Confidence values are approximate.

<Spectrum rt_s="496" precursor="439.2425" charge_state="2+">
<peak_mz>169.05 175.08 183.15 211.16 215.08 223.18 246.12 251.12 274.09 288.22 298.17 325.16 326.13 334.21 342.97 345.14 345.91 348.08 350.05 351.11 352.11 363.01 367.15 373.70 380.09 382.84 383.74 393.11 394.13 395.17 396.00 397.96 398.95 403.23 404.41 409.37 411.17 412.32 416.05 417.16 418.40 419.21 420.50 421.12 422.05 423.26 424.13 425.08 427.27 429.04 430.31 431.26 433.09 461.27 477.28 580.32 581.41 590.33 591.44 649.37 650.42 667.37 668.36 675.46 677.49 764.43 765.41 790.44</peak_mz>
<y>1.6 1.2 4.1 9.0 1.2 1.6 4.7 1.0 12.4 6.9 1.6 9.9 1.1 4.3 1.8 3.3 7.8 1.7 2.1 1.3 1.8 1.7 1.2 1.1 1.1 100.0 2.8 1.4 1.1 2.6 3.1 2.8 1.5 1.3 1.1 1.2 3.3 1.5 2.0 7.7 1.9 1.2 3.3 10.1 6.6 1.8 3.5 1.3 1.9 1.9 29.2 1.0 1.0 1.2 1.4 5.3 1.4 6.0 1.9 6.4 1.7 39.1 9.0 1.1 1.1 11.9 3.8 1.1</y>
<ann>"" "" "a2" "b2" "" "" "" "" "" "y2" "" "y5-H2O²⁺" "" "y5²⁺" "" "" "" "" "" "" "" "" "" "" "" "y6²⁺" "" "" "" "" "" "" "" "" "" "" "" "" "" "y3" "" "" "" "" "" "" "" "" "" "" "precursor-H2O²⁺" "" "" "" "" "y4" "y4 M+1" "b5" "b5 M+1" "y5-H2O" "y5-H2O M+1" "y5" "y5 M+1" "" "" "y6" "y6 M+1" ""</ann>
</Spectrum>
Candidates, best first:
#1 LPSYELR 99%
Mods: none
Share of listed intensity explained: 68%
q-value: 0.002
Precursor neutral mass: 876.470 Da
Peptide ends: one end was not made by the enzyme
Stretches of unproven order: L6-R7

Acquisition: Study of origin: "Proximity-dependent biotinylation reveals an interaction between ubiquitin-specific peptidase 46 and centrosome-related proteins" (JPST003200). Organism(s): Mus musculus. Sample conditions: strain: Neuro2a; material: cells; treatment: biotin; extract: streptavidin pull-down, SDS-PAGE gel slice, in-gel trypsin digest; method: nanoLC C18, LTQ-Orbitrap Velos Pro, data-dependent CID. The sample was digested using trypsin. Expect fragment mass errors of up to 0.5 m/z.